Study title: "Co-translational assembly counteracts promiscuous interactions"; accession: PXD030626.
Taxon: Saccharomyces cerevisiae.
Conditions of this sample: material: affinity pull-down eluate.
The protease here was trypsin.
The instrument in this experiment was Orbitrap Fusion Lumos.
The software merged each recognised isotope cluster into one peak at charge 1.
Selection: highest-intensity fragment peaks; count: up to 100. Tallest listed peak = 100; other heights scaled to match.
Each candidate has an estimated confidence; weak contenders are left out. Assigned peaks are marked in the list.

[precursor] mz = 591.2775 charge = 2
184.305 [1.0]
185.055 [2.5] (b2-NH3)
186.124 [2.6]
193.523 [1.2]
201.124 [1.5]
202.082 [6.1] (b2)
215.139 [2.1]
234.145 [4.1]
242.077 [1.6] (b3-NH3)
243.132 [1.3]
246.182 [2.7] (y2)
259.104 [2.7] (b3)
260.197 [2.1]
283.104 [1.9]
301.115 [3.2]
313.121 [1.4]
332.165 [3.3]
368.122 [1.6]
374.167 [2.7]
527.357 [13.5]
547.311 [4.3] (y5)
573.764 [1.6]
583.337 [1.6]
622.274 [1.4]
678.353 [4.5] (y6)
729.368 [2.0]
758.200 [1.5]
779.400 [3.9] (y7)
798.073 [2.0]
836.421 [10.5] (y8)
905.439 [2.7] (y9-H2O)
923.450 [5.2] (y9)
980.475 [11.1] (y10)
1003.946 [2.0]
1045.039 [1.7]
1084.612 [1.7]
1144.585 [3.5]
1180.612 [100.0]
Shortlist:
1) SNGSGTMSDVVK, 0.99
Mods: none
Theoretical neutral mass: 1180.5394 Da
Error: +0.9 ppm
Explained intensity: 26%
Protein match: Cerevisin (PRB1, P09232)
Protein's organism: Saccharomyces cerevisiae
Neutral mass: 1180.540 Da
Order not shown by the fragments: S1-N2, S8-V10, V11-K12